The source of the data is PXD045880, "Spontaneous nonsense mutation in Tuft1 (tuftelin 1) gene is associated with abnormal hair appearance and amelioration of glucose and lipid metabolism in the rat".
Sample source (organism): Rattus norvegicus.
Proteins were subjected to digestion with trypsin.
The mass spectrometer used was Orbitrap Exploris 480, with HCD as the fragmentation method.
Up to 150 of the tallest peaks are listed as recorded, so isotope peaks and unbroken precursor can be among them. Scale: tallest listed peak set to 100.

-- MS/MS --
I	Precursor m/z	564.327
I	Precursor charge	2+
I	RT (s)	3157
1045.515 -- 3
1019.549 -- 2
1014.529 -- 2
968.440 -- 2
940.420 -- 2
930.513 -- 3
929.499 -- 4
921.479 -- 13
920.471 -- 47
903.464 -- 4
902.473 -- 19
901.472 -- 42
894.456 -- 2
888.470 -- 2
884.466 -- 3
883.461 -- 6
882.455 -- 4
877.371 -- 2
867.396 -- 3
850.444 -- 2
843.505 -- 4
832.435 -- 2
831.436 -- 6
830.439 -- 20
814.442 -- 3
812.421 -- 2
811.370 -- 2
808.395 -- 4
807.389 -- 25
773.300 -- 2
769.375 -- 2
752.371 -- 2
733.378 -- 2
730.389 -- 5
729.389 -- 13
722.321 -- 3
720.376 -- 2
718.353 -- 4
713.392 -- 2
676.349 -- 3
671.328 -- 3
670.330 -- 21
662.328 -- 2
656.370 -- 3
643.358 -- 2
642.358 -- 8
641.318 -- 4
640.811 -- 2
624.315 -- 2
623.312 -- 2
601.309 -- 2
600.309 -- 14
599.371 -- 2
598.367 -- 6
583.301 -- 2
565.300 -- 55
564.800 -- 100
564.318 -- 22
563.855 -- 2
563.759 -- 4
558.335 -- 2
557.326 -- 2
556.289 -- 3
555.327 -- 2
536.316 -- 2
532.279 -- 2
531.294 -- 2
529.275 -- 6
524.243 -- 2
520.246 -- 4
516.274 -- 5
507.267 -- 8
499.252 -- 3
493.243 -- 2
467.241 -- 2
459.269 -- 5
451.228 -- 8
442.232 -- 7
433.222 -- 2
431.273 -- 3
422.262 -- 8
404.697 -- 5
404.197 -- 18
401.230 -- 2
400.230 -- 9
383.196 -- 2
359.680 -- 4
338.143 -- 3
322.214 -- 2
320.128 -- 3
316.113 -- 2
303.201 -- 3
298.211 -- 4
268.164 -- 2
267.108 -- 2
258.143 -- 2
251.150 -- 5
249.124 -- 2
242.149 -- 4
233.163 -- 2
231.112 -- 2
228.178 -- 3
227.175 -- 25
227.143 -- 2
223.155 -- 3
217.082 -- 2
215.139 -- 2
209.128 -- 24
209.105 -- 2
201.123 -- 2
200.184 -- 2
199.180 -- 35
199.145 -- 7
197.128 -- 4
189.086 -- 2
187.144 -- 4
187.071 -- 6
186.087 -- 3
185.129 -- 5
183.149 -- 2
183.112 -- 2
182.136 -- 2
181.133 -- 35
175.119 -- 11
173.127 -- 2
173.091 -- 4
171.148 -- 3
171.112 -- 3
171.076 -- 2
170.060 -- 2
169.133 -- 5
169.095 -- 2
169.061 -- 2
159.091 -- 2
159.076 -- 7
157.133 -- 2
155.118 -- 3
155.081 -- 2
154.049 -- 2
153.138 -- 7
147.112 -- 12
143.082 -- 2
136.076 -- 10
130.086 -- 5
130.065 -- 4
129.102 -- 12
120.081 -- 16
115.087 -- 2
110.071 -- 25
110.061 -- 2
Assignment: LLATSLEPQR
Reliability: very high, 99%
Calculated monoisotopic mass: 1126.6346 Da
Protein's organism: Rattus norvegicus
Neutral mass: 1126.639 Da
Order not shown by the fragments: P8-Q9
Labelled peaks:
  175.119 y1
  199.180 a2
  200.184 a2 M+1
  227.175 b2
  228.178 b2 M+1
  298.211 b3
  400.230 y3
  401.230 y3 M+1
  442.232 y8-H2O 2+
  529.275 y4
  642.358 y5
  643.358 y5 M+1
  729.389 y6
  730.389 y6 M+1
  812.421 y7-H2O
  830.439 y7
  831.436 y7 M+1
  832.435 y7 M+2
  883.461 y8-H2O
  884.466 y8-H2O M+1
  901.472 y8
  902.473 y8 M+1